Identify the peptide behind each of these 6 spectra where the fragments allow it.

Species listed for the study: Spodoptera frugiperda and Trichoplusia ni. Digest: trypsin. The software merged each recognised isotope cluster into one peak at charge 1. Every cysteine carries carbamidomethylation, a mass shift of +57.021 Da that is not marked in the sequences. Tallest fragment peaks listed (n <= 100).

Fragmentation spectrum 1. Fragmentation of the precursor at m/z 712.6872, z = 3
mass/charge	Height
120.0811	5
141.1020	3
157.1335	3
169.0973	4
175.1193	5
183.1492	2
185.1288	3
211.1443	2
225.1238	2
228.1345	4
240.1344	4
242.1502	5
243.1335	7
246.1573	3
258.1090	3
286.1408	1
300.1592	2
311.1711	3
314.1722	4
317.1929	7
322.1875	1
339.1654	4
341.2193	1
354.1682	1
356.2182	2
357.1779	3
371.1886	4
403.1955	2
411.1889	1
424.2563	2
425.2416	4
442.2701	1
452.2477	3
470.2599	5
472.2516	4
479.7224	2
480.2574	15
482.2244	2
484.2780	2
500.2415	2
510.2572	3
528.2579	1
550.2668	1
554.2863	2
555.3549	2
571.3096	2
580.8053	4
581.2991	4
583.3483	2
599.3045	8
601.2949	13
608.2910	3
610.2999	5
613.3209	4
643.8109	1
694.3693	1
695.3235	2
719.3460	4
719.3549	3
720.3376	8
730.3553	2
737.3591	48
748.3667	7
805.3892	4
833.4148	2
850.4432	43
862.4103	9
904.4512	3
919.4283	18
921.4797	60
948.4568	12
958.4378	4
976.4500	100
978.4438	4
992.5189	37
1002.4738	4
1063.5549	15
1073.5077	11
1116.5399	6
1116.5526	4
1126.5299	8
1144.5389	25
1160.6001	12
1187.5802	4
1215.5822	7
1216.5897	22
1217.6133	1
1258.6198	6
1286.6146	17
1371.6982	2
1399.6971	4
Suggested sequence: RDSLEFGGGGPAAALQEYAAR
Conf.: very strong, 99%
Chemical formula: C92H142N28O31; Theoretical neutral mass: 2135.0396 Da; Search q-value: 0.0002
Peak annotations:
120.08  imm(F)
141.10  internal-PA-28
157.13  internal-AL-28
169.10  internal-PA
175.12  y_1
185.13  internal-AL
225.12  internal-LE-18
240.13  internal-PAA
242.15  internal-LQ
243.13  internal-LE
246.16  y_2
258.11  internal-QE
311.17  internal-PAAA
317.19  y_3
403.20  b_7^2
424.26  internal-PAAAL
472.25  b_4
479.72  b_10-18^2
480.26  y_4
580.81  y_11^2
601.29  b_5
608.29  b_13^2
643.81  b_14^2
719.35  y_6-18
720.34  y_6-17
730.36  b_6-18
737.36  y_6
748.37  b_6
805.39  b_7
833.41  y_7-17
850.44  y_7
862.41  b_8
904.45  y_8-17
919.43  b_9
921.48  y_8
948.46  a_10
958.44  b_10-18
976.45  b_10
992.52  y_9
1063.55  y_10
1073.51  b_11
1116.54  a_12
1126.53  b_12-18
1144.54  b_12
1160.60  y_11
1187.58  a_13
1215.58  b_13
1258.62  a_14
1286.61  b_14
1371.70  a_15
1399.70  b_15

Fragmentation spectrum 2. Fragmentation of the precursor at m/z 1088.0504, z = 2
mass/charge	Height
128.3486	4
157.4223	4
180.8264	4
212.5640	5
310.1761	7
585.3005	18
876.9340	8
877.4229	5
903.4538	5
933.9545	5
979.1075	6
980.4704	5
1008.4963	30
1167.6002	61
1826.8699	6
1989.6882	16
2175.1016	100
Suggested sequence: RAELDKPLEDPSTGNEIYK
Conf.: weak, 60%
Alternative assignments: none of these - weak, 40%
Peak annotations:
310.18  y_2
585.30  b_5
876.93  b_16^2
1008.50  y_9
1167.60  b_10
2175.10  parent

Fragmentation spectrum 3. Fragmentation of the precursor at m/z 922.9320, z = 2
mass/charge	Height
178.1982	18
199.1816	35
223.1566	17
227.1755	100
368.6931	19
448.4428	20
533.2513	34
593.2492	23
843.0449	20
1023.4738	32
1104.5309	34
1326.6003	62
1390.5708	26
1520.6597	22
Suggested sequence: LLVETDSPFM(+15.99)YPNM(+15.99)R
Conf.: weak, 60%
Alternative assignments: none of these - weak, 40%
Peak annotations:
199.18  a_2
227.18  b_2
533.25  y_4
1023.47  y_8-64
1390.57  y_11

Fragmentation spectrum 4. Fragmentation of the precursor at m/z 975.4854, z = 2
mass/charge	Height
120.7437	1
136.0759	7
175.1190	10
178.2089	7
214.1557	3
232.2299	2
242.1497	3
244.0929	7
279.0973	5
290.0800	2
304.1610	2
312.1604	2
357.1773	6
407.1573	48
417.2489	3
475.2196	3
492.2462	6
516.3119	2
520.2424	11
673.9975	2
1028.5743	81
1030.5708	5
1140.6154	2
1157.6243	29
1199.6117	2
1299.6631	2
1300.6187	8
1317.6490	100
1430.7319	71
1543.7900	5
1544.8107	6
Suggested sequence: YDQIICEPTSNLVIER
Conf.: very strong, 99%
Chemical formula: C84H136N22O29S; Theoretical neutral mass: 1948.9564 Da; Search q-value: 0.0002
Peak annotations:
136.08  imm(Y)
175.12  y_1
214.16  internal-QI-28
242.15  internal-QI
244.09  internal-DQ
279.10  b_2
290.08  internal-CE
304.16  y_2
357.18  internal-DQI
407.16  b_3
417.25  y_3
492.25  a_4
516.31  y_4
520.24  b_4
1028.57  y_9
1157.62  y_10
1300.62  y_11-17
1317.65  y_11
1430.73  y_12

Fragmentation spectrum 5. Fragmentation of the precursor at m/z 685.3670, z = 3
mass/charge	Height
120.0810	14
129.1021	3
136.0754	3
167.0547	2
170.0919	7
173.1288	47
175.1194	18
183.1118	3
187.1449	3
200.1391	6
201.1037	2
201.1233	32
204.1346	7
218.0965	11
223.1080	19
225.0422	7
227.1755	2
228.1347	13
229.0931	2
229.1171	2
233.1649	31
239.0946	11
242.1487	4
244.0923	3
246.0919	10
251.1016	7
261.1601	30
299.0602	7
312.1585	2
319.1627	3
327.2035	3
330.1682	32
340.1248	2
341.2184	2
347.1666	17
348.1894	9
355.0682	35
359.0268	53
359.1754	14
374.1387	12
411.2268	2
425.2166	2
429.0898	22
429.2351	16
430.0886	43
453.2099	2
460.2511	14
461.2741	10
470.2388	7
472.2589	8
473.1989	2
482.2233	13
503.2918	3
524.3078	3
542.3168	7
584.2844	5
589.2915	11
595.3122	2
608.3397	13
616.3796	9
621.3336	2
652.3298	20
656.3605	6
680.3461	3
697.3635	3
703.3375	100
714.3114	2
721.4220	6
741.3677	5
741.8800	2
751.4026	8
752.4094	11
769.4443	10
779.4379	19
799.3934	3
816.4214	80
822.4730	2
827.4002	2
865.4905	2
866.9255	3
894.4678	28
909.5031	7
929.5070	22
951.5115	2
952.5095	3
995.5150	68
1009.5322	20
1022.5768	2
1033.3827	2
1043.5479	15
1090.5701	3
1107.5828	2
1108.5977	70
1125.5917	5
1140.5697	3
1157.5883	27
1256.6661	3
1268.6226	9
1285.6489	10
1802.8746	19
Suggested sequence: SLEVLNIQNNLINEIGDR
Conf.: very strong, 99%
Chemical formula: C87H148N26O31; Theoretical neutral mass: 2053.0804 Da; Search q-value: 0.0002
Peak annotations:
173.13  a_2
175.12  y_1
183.11  b_2-18
201.12  b_2
312.16  b_3-18
327.20  internal-VLN
330.17  b_3
341.22  internal-LNI
347.17  y_3
411.23  b_4-18
429.24  b_4
460.25  y_4
470.24  internal-NIQN
524.31  b_5-18
542.32  b_5
589.29  y_5
656.36  b_6
703.34  y_6
752.41  b_7-17
769.44  b_7
799.39  y_7-17
816.42  y_7
929.51  y_8
1043.55  y_9
1107.58  b_10-18
1125.59  b_10
1140.57  y_10-17
1157.59  y_10
1268.62  y_11-17
1285.65  y_11

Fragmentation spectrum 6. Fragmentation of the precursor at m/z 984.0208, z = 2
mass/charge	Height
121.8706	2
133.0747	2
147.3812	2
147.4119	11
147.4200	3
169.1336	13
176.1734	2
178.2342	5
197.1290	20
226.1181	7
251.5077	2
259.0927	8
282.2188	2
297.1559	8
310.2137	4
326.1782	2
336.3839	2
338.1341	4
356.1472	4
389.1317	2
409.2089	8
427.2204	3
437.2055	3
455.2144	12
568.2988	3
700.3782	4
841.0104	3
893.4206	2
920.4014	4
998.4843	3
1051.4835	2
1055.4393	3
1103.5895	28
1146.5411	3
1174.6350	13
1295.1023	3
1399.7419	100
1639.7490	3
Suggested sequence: EEPVIPQAPTTSLSDLAAK
Conf.: strong, 90%
Chemical formula: C86H143N21O31; Theoretical neutral mass: 1966.0259 Da; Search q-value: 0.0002
Peak annotations:
169.13  internal-PV-28
197.13  internal-PV
226.12  internal-PQ
259.09  b_2
297.16  internal-PQA
310.21  internal-PVI
338.13  b_3-18
356.15  b_3
427.22  a_4
437.21  b_4-18
455.21  b_4
568.30  b_5
700.38  y_14^2
1103.59  y_11
1174.64  y_12
1399.74  y_14